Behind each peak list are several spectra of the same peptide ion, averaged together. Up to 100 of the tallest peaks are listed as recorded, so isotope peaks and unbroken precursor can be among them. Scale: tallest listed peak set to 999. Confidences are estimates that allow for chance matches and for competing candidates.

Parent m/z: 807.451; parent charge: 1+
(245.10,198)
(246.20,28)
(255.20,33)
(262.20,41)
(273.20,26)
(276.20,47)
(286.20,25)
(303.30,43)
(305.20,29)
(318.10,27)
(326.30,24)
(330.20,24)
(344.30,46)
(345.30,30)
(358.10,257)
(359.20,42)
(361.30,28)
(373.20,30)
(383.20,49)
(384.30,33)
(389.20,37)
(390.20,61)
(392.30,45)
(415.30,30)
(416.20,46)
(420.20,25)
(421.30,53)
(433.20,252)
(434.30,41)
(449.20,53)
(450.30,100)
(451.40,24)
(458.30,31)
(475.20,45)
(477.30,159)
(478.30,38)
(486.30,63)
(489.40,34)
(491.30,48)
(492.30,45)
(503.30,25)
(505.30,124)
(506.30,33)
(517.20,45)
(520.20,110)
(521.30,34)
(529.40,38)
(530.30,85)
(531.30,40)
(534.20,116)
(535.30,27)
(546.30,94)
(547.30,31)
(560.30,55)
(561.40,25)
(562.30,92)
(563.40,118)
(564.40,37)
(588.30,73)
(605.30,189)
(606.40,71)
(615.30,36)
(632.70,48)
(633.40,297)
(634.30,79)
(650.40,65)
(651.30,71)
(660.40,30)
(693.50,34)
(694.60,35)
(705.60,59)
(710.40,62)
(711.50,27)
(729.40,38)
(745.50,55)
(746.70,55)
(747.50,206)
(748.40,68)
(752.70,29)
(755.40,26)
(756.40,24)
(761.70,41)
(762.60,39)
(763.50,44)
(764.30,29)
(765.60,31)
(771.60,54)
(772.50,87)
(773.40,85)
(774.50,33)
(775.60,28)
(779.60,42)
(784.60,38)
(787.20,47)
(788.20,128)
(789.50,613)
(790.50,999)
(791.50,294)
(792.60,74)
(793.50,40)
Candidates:
* PFIFGAR (0.99)
Elemental formula: C40H58N10O8 | Calculated mass: 806.4439 Da | Matched intensity: 44% | Backbone bonds with an ion: 5 of 6
Ion assignments: 450.30 y4 | 563.40 y5 | 245.10 b2 | 505.30 b4 | 562.30 b5 | 633.40 b6 | 433.20 y4-NH3 | 546.30 y5-NH3 | 477.30 a4 | 605.30 a6 | 789.50 p-H2O | 790.50 p-NH3 | 434.30 y4-NH3 iso1 | 451.40 y4 iso1 | 506.30 b4 iso1 | 547.30 y5-NH3 iso1 | 564.40 y5 iso1 | 634.30 b6 iso1

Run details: The specimen is from Escherichia coli. Ions fragmented via CID. The fragment scans are low resolution (about ±0.5 m/z).